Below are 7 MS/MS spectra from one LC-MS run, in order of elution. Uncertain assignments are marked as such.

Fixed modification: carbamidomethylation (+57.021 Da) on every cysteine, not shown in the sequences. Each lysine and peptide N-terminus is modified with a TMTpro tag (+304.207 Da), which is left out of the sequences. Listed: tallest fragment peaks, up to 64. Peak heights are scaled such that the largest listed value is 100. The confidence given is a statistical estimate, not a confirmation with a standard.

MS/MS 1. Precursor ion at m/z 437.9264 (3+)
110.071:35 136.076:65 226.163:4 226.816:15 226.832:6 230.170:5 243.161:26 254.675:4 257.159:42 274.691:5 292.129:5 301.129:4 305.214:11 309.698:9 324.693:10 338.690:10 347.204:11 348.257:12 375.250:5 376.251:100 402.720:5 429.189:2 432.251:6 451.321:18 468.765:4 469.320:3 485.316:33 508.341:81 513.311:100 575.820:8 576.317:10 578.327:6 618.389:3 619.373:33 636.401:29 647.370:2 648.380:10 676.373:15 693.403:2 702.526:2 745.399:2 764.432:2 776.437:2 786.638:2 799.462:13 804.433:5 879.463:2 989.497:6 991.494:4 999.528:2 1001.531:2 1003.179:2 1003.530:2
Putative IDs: unassigned

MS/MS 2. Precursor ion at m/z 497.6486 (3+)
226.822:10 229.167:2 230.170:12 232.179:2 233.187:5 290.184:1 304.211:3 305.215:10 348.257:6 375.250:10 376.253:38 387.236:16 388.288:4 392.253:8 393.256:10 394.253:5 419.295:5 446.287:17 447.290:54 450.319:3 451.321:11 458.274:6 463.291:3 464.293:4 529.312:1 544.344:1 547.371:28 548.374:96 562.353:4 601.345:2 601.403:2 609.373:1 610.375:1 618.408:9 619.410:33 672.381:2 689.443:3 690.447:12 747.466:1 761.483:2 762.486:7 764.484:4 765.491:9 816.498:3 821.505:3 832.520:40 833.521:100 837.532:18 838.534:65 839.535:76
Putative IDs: no peptide assigned

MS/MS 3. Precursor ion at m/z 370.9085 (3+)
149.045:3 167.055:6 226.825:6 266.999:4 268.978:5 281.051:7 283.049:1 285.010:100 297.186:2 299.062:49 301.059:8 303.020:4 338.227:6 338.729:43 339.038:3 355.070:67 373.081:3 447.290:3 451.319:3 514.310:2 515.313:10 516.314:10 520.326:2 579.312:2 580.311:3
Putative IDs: unassigned

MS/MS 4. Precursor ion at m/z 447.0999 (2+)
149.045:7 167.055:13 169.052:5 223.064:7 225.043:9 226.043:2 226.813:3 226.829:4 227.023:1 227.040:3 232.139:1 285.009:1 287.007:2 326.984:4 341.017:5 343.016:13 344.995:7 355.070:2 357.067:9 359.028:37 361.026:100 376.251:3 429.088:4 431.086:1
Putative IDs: none found

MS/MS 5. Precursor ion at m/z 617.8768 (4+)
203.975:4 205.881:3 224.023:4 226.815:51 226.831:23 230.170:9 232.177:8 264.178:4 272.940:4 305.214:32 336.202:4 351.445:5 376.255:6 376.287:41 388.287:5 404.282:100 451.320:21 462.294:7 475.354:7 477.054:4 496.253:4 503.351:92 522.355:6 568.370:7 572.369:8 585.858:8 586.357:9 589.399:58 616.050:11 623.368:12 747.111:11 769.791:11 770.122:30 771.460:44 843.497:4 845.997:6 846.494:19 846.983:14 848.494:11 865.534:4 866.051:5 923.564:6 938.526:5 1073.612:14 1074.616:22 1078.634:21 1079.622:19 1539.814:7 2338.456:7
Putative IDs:
1) KGEVIYKDGDK, probability 85%
2) other, probability 15%
Modified residues: only the fixed ones; Molecular formula: C87[13C]28H190N18[15N]8O31; Protein: Putative regulatory protein (Bd2879, Q6MJA2)
Ion assignments:
305.21 whole tag
451.32 y1
462.29 b3^2
568.37 b5^2
585.86 y5^2
586.36 y5^2+i
616.05 b8^3
623.37 y3
866.05 b7^2

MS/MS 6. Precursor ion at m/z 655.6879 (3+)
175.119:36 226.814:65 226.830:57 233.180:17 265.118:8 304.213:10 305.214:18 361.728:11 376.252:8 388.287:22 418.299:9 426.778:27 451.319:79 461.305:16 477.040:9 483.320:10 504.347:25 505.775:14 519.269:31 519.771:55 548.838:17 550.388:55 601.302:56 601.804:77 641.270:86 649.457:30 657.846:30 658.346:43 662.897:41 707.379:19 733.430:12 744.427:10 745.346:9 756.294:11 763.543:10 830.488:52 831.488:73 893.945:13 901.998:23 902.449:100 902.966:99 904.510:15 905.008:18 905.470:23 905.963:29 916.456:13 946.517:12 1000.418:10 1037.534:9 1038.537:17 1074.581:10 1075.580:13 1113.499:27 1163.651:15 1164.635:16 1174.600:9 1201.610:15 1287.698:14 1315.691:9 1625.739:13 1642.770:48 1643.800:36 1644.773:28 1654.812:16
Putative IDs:
1) KDLMLDYMGDR, probability 75%
2) other, probability 25%
Ion assignments:
175.12 y1
305.21 whole tag
426.78 b2^2
483.32 b3^2
548.84 b4^2
641.27 y5
662.90 b6^2
744.43 b7^2
756.29 y6
1000.42 y8
1113.50 y9

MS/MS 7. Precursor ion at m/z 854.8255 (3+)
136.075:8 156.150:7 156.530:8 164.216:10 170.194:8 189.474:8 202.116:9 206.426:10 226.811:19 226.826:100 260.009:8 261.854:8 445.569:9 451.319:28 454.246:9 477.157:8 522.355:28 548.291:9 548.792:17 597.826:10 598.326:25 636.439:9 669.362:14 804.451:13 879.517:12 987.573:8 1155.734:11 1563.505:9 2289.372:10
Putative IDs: unassigned

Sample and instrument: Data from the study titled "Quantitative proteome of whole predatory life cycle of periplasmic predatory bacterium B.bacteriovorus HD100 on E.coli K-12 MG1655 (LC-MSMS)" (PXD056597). The sample comes from Bdellovibrio bacteriovorus HD100. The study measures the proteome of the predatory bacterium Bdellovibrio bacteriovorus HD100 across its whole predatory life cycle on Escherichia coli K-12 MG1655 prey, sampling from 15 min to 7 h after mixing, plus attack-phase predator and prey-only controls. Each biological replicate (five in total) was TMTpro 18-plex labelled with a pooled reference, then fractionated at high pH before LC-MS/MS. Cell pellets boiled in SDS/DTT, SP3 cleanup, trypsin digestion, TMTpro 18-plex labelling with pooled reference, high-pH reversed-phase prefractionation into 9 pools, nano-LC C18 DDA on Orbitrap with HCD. The sample: strain: HD100 and K-12 MG1655; material: cell pellet; genotype: wild type; medium: Ca/HEPES buffer. enzyme=trypsin. Acquired on Orbitrap Fusion Lumos.